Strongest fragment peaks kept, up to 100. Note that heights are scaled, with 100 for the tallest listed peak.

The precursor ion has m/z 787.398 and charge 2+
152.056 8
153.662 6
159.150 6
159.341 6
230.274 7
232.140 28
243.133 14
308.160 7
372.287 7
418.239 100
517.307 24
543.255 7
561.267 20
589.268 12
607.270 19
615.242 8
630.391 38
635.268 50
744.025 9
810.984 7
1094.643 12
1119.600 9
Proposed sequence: [Gln->pyro-Glu]-QTLEC[Carbamidomethyl]DTLLVSVGR - highly likely, 90%
PTMs: cyclisation to pyroglutamate on the N-terminus and carbamidomethylation on C5 | Calculated monoisotopic mass: 1572.7818 Da | Cleavages seen: 5 of 13 | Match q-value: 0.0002 | Stretches of unproven order: Q1-C5, D6-L8, S11-V12, G13-R14
Fragment assignments:
| m/z | ion |
|---|---|
| 232.140 | y(2) |
| 418.239 | y(4) |
| 517.307 | y(5) |
| 630.391 | y(6) |
| 615.242 | b(5) |
| 308.160 | b(3)-H2O |
| 243.133 | int(LE) |

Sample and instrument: The sample originates from Caenorhabditis elegans. Sample conditions: material: whole worm lysate, RNA bait pulldown; time: gravid adult; medium: NGM plates with E. coli HB101. Digest: trypsin. MS instrument: Q Exactive. Where isotope peaks gave a fragment's charge, it was converted to its singly charged m/z.